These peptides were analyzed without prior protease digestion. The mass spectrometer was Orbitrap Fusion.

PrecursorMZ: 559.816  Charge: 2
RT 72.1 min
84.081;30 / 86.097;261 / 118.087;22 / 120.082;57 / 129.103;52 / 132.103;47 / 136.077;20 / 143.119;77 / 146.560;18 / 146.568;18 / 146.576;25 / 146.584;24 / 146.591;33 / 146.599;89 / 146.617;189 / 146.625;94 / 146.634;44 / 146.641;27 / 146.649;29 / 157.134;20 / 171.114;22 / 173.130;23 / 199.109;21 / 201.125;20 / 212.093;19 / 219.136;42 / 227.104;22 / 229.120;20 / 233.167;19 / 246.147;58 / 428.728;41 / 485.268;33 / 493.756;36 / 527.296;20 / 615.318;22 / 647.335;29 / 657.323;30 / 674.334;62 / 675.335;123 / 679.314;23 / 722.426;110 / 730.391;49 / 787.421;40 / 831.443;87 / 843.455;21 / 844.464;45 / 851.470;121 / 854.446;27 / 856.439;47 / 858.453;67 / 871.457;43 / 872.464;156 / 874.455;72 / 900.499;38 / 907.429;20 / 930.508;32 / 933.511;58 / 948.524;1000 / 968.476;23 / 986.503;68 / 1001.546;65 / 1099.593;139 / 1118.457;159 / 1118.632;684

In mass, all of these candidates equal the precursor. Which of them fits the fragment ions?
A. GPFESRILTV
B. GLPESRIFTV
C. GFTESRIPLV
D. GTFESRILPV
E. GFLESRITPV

Chosen: B (GLPESRIFTV). b and y ion matches: 6 for A, 8 for B, 2 for C, 2 for D and 2 for E.

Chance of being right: 99%
Peak assignments: 86.097 = immonium L/I; 118.087 = y1; 120.082 = immonium F; 143.119 = a2; 171.114 = b2; 201.125 = y2-H2O; 219.136 = y2; 722.426 = y6; 730.391 = int(PESRIF); 851.470 = y7; 900.499 = b8; 930.508 = y8-H2O; 948.524 = y8; 1001.546 = b9; 1118.632 = precursor